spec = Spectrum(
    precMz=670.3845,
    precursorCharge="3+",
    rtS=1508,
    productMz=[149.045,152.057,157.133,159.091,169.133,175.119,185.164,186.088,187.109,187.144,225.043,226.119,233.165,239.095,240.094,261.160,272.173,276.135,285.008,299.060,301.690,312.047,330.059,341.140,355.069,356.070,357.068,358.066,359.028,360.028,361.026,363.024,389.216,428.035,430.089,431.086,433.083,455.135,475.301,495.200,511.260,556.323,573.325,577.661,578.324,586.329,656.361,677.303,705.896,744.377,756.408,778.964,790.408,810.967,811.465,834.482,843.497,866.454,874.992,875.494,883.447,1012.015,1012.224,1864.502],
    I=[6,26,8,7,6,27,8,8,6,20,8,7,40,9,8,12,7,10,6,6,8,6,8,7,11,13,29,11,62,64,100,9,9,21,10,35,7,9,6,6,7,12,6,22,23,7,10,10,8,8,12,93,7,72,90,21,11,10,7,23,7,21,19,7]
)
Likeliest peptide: IFQPLVGM(+15.99)RPLPAVAVER
Assignment confidence: probable, 85%
Modifications: oxidation on M8; Formula: C92H153N25O23S; Monoisotopic mass: 2008.1292 Da; Precursor error: +1.2 ppm; Cleavages seen: 7 of 17; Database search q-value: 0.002; Protein's organism: Caulobacter vibrioides; Neutral mass: 2008.132 Da; Stretches of unproven order: I1-F2, P4-L5, G7-P10, L11-A13, V14-E17
Matched peaks:
  175.119 y1+
  233.165 a2+
  261.160 b2+
  389.216 b3+
  573.325 y5+
  578.324 b10++
  656.361 y12++
  705.896 y13++
  778.964 y15-CH4SO++
  810.967 y15++
  811.465 y15++ isotope
  874.992 y16++

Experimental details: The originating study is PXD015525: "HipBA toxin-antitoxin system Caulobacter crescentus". Source species: Caulobacter vibrioides NA1000. Sample conditions: strain: NA1000; material: cells; genotype: wild type; time: exponential phase; medium: PYE; extract: SCX fraction, IMAC phosphopeptide enrichment. Enzyme: trypsin. Instrument used: Q Exactive. Fragmentation used: HCD.